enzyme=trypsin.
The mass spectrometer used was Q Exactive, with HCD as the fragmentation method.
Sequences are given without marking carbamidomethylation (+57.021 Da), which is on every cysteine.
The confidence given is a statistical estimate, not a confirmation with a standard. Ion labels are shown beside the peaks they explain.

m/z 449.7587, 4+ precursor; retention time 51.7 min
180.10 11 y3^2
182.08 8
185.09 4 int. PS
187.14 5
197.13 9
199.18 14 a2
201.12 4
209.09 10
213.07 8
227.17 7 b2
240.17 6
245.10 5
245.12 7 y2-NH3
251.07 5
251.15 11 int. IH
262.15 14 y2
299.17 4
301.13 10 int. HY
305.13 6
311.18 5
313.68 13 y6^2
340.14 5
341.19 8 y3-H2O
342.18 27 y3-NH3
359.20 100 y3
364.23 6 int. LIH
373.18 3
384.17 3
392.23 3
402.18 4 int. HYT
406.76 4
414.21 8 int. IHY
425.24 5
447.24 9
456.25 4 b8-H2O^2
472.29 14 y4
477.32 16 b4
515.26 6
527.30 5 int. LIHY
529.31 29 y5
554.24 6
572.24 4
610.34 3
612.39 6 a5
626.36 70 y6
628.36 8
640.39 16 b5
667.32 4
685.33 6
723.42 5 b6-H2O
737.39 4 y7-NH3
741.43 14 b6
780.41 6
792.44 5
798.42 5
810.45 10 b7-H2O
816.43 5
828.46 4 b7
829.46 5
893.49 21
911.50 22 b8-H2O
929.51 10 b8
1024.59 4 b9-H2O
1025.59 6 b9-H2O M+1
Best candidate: LLIHYTSTLQPGIPSR
Estimated confidence: 99%
Modifications: none
Formula: C82H134N22O23
Calculated mass: 1794.9992 Da
Mass error: +3.6 ppm
Intensity explained: 72%
Neutral mass: 1795.006 Da
Order taken from the database: I3-H4, L9-Q10, S15-R16